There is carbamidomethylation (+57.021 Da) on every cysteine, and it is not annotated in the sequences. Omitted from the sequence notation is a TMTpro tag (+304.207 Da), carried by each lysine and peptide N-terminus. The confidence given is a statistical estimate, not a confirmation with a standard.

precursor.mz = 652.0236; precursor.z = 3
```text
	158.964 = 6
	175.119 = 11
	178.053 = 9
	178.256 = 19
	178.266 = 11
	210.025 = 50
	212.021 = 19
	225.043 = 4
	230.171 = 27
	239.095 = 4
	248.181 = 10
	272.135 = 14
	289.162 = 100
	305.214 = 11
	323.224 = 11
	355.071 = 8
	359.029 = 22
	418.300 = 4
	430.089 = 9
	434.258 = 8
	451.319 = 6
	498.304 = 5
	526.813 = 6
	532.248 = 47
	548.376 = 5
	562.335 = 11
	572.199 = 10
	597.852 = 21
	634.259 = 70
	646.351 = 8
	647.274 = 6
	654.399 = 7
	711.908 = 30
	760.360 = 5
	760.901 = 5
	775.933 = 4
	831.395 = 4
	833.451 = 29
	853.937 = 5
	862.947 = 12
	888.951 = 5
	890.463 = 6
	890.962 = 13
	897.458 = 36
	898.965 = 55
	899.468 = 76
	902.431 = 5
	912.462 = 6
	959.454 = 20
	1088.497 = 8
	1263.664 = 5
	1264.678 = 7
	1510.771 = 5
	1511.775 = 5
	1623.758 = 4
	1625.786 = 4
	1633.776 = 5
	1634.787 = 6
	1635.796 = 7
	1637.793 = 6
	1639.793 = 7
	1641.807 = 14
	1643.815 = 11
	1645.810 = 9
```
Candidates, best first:
1. EKEGAALDQDNR, 99%
Modified residues: only the fixed ones
Elemental formula: C69[13C]14H138N20[15N]4O29
Precursor mass error: +3.9 ppm
Explained intensity: 37%
Backbone bonds with an ion: 11 of 11
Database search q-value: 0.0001
Source protein: Microtubule-associated protein 1A (Map1a, Q9QYR6)
Location: 1531-1542
Precursor neutral mass: 1953.049 Da
Residues whose order the peaks leave open: none
Identified fragments: 175.119 [y1], 272.135 [y2-NH3], 289.162 [y2], 305.214 [whole tag], 434.258 [b1], 498.304 [b3++], 526.813 [b4++], 532.248 [y4], 562.335 [b5++], 597.852 [b6++], 646.351 [p-NH3+++], 647.274 [y5], 654.399 [b7++], 711.908 [b8++], 760.360 [y6], 760.901 [y11++], 775.933 [b9++], 831.395 [y7], 833.451 [b10++], 902.431 [y8], 959.454 [y9], 1088.497 [y10]

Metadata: Sampled organism(s): Mus musculus. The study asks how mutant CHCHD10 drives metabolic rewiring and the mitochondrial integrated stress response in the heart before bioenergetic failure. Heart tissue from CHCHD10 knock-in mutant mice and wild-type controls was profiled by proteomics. Conditions of this sample: material: heart. The protease used was trypsin. Instrument used: Orbitrap Fusion Lumos. Fragmentation used: HCD.